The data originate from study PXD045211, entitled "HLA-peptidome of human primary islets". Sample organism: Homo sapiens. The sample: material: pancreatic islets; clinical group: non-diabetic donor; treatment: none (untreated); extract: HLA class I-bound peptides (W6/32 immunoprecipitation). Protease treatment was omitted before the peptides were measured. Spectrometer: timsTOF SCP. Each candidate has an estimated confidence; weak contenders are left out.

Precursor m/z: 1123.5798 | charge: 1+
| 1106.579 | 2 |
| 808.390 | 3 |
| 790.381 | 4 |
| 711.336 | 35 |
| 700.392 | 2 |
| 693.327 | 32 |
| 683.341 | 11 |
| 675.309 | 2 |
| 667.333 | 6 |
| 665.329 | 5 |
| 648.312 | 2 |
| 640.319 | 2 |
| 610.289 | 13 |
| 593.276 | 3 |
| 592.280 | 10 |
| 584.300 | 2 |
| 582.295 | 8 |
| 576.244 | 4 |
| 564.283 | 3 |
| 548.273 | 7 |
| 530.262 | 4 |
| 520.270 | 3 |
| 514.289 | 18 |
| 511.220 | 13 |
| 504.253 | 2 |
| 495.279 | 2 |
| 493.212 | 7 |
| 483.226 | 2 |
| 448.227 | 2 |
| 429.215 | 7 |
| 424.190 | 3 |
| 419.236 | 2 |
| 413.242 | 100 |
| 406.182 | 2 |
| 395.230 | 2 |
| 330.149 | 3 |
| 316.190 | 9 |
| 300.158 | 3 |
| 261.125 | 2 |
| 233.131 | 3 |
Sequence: YPYSVTPPSL
Chance of being right: 0.99
Other candidates: -
Modifications: none
Theoretical neutral mass: 1122.5597 Da
Mass error: +11.4 ppm
Cleavages seen: 6 of 9
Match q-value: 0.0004
Annotated peaks: 316.190 -> y3, 413.242 -> y4, 514.289 -> y5, 700.392 -> y7, 261.125 -> b2, 424.190 -> b3, 511.220 -> b4, 610.289 -> b5, 711.336 -> b6, 808.390 -> b7, 395.230 -> y4-H2O, 592.280 -> b5-H2O, 693.327 -> b6-H2O, 790.381 -> b7-H2O, 233.131 -> a2, 483.226 -> a4, 582.295 -> a5, 683.341 -> a6, 548.273 -> internal PYSVT, 593.276 -> b5-H2O 13C